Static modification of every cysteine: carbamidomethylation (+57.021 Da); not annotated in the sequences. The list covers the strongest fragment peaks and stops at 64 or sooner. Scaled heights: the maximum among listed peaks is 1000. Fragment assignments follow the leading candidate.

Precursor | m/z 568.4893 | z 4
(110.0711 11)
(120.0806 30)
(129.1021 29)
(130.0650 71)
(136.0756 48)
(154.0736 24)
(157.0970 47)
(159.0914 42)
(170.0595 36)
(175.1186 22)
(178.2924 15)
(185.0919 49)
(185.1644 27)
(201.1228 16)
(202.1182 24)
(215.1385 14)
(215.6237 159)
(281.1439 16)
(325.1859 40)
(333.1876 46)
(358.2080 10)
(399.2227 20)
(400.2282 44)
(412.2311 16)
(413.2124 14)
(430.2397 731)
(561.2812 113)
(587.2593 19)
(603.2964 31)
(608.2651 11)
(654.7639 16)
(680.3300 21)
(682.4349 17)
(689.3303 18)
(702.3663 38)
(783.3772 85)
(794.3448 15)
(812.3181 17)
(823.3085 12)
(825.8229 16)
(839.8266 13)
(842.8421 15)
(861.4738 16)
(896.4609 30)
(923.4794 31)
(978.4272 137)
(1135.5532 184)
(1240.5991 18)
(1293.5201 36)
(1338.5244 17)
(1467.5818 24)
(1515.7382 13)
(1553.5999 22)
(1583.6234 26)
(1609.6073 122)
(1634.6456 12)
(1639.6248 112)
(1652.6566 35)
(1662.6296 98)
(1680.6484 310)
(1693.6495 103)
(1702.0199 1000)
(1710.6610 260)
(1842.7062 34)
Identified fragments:
  175.1186 y1+ +R
  333.1876 y3+ +SA
  430.2397 y4+ +P
  215.6237 y4++
  561.2812 y5+ +M
  281.1439 y5++
  1293.5201 y12+
  185.0919 b2+ +SP
  978.4272 b8+
  1467.5818 b12+
  1639.6248 b14+ +DG
  1710.6610 b15+ +A
  412.2311 y4-H2O+
  413.2124 y4-NH3+
  1553.5999 y14-H2O+
  157.0970 a2+
  136.0756 Y immonium
  159.0914 W immonium
Rank 1: SPWSNKYDPPLEDGAMPSAR plus an iron(III) ion in place of three protons (+52.911 Da), site not determined (0.40)

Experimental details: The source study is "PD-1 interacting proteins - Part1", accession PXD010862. The analysed material came from Mus musculus. Experimental condition: material: CD4+ effector T cells; extract: Strep-Tactin affinity purification of PD-1 complexes. The digestion used trypsin. Instrument of acquisition: Orbitrap Fusion Lumos. Note that fragments of known charge are reported as if singly charged.